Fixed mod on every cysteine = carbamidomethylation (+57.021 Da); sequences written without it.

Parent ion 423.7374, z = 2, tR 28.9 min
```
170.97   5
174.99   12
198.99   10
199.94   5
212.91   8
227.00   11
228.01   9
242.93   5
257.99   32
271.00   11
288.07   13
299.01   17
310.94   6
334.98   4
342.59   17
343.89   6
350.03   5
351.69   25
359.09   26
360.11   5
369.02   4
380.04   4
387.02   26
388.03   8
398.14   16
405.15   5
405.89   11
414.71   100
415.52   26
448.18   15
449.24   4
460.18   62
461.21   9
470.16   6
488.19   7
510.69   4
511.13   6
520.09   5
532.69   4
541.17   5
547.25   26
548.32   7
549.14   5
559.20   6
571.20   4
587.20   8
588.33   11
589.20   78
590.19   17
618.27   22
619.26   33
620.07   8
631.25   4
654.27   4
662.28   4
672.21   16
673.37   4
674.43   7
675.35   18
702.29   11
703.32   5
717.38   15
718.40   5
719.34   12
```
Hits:
  SGLETAIR: confident, 99%
Molecular formula: C35H63N11O13
Precursor mass error: -0.5 ppm
Matched intensity: 55%
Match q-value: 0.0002
Precursor neutral mass: 845.460 Da
Fragment ions:
* 174.99 = y1
* 257.99 = b3
* 288.07 = y2
* 351.69 = y6^2
* 359.09 = y3
* 360.11 = y3 M+1
* 369.02 = b4-H2O
* 387.02 = b4
* 388.03 = b4 M+1
* 414.71 = precursor-H2O^2
* 460.18 = y4
* 461.21 = y4 M+1
* 470.16 = b5-H2O
* 488.19 = b5
* 541.17 = b6-H2O
* 559.20 = b6
* 571.20 = y5-H2O
* 589.20 = y5
* 590.19 = y5 M+1
* 654.27 = b7-H2O
* 672.21 = b7
* 673.37 = b7 M+1
* 702.29 = y6
* 703.32 = y6 M+1

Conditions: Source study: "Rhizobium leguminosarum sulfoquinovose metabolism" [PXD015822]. This one is from Rhizobium cf. leguminosarum. Sample conditions: material: whole cell lysate; treatment: sulfoquinovose. The proteins had been digested by trypsin. Acquisition details: instrument LTQ Orbitrap Elite, fragmentation CID. Fragment masses are of low resolution, good to about 0.5 m/z.